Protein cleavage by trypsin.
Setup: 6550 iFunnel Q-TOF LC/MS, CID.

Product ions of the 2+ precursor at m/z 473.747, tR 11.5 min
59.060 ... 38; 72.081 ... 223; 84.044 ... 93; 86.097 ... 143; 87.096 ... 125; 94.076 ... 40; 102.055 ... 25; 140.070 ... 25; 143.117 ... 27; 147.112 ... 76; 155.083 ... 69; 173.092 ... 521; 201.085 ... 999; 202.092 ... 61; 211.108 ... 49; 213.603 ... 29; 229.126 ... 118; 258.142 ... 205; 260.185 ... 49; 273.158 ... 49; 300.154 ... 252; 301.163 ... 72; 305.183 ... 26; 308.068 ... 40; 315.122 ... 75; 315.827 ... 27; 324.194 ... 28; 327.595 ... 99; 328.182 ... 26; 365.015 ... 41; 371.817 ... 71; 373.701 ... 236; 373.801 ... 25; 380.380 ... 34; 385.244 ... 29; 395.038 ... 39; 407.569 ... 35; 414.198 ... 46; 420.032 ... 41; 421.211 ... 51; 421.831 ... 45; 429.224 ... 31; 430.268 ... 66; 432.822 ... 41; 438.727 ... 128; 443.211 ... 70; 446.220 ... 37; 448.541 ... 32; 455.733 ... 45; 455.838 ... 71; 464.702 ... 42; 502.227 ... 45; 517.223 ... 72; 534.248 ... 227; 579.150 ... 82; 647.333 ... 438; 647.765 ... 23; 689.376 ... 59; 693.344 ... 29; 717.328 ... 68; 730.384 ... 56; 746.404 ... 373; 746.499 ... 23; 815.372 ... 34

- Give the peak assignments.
  V immonium (72.081), E-18 immonium (84.044), L/I immonium (86.097), E immonium (102.055), y1 (147.112), a2 (173.092), b2 (201.085), b3 (300.154), y3 (305.183), internal-VID (328.182), y7^2+ (373.701), y8-18^2+ (429.224), y5-17 (517.223), y5 (534.248), y6 (647.333), y7 (746.404)

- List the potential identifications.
  AEVIDNSAK
Estimated probability: 98%

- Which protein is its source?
  Cysteine proteinase inhibitor (L484_024003, W9RNY7, Morus notabilis), residues 193 to 201.

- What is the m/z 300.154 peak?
  m/z 300.154 = b3; the first 3 residues (AEV), charge 1+.